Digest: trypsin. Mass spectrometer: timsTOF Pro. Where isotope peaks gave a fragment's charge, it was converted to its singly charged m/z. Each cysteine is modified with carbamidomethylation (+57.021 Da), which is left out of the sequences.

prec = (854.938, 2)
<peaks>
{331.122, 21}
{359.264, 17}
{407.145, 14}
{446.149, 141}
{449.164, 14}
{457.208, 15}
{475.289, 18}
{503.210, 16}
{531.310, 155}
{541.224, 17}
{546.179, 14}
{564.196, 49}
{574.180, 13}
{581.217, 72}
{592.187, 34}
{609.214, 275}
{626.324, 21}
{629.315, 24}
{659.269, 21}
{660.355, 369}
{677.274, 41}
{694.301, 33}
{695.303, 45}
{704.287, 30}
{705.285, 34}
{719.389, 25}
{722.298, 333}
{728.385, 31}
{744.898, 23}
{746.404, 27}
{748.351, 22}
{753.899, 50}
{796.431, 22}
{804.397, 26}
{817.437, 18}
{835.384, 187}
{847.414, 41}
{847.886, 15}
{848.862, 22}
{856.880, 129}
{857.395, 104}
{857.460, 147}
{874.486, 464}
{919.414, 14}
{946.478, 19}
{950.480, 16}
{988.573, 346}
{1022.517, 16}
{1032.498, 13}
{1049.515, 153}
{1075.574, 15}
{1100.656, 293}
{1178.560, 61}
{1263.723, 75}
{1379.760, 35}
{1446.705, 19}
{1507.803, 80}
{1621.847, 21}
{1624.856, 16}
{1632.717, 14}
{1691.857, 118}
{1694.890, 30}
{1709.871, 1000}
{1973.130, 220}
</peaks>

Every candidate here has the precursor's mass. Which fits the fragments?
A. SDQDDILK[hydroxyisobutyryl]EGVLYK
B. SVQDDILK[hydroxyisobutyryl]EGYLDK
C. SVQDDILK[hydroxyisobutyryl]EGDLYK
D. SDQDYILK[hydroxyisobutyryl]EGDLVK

It is D, SDQDYILK[hydroxyisobutyryl]EGDLVK. b and y ions matched: 5 for A, 1 for B, 1 for C and 15 for D.

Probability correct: 90%
Peak assignments:
* 331.12 = b3
* 359.26 = y3
* 446.15 = b4
* 531.31 = y5
* 581.22 = a5
* 592.19 = b5-NH3
* 609.21 = b5
* 660.36 = y6
* 694.30 = a6
* 704.29 = b6-H2O
* 705.29 = b6-NH3
* 722.30 = b6
* 744.90 = y12-H2O(2+)
* 753.90 = y12(2+)
* 835.38 = b7
* 857.46 = y7-NH3
* 874.49 = y7
* 1032.50 = b8-NH3
* 1049.52 = b8
* 1100.66 = y9
* 1178.56 = b9
* 1263.72 = y10
* 1621.85 = y13